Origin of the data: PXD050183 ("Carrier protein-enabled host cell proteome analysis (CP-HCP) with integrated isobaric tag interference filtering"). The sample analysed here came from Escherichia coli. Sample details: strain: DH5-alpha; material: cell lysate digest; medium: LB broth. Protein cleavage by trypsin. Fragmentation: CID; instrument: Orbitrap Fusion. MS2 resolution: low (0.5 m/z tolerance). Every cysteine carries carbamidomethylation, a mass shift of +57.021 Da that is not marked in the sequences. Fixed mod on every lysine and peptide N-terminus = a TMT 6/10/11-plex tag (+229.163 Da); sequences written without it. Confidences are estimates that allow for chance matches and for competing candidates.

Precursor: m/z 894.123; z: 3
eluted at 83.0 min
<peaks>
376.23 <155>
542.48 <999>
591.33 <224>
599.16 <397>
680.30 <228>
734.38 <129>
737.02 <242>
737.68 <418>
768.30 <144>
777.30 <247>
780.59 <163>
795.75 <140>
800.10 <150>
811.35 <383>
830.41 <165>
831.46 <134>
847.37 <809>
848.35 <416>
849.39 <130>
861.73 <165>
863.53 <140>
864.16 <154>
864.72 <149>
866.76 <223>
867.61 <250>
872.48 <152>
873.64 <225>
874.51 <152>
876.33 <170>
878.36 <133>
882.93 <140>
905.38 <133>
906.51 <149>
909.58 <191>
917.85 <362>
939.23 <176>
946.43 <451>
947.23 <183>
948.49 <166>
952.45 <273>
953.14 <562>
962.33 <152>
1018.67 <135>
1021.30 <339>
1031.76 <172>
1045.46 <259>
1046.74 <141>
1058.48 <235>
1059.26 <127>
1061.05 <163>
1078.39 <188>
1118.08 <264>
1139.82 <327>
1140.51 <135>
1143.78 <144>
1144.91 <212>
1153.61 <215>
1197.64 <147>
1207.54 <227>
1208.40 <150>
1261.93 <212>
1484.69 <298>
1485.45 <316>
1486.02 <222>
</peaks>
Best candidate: AICGTDVHIYNWDEWSQK [0.99]
PTMs: only the fixed ones | Monoisotopic mass: 2679.3157 Da | Bond coverage: 11 of 17 | Protein match: L-threonine 3-dehydrogenase (tdh, Q8XEJ1) | Protein positions: 36-53 | Species: Escherichia coli | Peptide ends: one end was not made by the enzyme | Residues whose order the peaks leave open: A1-D6, S16-Q17
Explained peaks: 376.23 [y_1]; 542.48 [b_8²⁺]; 591.33 [y_3]; 599.16 [b_9²⁺]; 680.30 [b_10²⁺]; 737.68 [b_11²⁺]; 777.30 [y_4]; 830.41 [b_12²⁺]; 847.37 [b_6]; 848.35 [b_6 iso1]; 906.51 [y_5]; 917.85 [y_12²⁺]; 946.43 [b_7]; 952.45 [b_14²⁺]; 1021.30 [y_6]; 1207.54 [y_7]; 1208.40 [y_7 iso1]; 1484.69 [y_9]